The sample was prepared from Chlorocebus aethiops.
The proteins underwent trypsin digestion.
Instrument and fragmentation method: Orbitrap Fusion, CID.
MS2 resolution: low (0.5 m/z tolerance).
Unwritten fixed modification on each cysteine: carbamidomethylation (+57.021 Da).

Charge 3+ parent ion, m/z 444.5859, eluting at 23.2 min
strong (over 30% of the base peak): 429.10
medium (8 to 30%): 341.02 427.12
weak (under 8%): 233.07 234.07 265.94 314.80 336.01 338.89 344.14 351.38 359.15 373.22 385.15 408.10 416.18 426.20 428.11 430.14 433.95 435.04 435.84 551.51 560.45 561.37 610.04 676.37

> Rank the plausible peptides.
* IVKDSLSDDIVK 0.99

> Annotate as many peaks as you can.
| m/z | ion |
|---|---|
| 341.02 | b3+ |
| 560.45 | y10++ |
| 610.04 | y11++ |
| 676.37 | y6+ |

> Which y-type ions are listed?
y6, y10 and y11.

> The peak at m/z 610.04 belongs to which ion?
You are looking at y11++ at m/z 610.04, which corresponds to the last 11 residues (VKDSLSDDIVK), charge 2+.

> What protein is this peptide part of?
Hydroxysteroid dehydrogenase-like protein 2 (HSDL2, A0A0D9RIT0, Chlorocebus sabaeus), residues 316 to 327.

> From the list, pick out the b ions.
b3.